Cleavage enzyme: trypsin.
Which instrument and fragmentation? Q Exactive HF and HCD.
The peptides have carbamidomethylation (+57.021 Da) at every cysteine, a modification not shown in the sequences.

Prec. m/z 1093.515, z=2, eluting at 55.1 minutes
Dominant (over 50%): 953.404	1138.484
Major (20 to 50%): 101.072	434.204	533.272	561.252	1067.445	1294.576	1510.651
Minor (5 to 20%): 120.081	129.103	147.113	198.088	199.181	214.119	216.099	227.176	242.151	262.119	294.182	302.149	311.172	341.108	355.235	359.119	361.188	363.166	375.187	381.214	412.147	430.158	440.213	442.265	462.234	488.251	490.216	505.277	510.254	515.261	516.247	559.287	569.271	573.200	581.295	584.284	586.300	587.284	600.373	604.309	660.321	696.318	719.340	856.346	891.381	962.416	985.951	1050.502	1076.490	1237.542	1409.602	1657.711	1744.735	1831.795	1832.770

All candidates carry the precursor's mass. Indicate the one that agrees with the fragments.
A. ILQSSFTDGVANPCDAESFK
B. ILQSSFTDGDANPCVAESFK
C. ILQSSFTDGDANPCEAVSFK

Select A (ILQSSFTDGVANPCDAESFK).

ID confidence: confident, 99%
Interpreted peaks: 147.113 y1 | 294.182 y2 | 381.214 y3 | 510.254 y4 | 581.295 y5 | 696.318 y6 | 856.346 y7 | 953.404 y8 | 1067.445 y9 | 1138.484 y10 | 1237.542 y11 | 1294.576 y12 | 1409.602 y13 | 1510.651 y14 | 1657.711 y15 | 1744.735 y16 | 1831.795 y17 | 227.176 b2 | 355.235 b3 | 442.265 b4 | 129.103 y1-H2O | 199.181 a2 | 198.088 internal QS-H2O | 216.099 internal QS | 242.151 internal LQ | 573.200 internal PCDAE | 101.072 Imm-Q | 120.081 Imm-F